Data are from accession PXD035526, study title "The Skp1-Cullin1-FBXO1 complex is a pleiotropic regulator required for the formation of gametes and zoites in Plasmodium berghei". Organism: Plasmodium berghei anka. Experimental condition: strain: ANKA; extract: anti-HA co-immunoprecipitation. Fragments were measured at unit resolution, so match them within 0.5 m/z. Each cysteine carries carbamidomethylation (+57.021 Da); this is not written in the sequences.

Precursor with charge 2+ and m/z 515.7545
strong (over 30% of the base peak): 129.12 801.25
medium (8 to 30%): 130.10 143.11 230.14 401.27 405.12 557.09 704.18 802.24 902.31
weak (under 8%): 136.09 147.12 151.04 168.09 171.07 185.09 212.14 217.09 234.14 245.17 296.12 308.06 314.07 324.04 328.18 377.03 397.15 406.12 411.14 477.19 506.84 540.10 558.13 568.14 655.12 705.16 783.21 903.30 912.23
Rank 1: KTPFCYSK
Posterior probability: 0.99
Other possibilities: none
Calculated monoisotopic mass: 1029.4954 Da; Observed mass: 1029.494 Da; Stretches of unproven order: none
Marked peaks: 129.12 y1-H2O, 136.09 immonium Y, 147.12 y1, 212.14 b2-H2O, 217.09 y2-NH3, 230.14 b2, 234.14 y2, 397.15 y3, 401.27 y6²⁺, 506.84 parent-H2O²⁺, 540.10 y4-NH3, 557.09 y4, 558.13 y4 M+1, 704.18 y5, 705.16 y5 M+1, 783.21 y6-H2O, 801.25 y6, 802.24 y6 M+1, 902.31 y7, 903.30 y7 M+1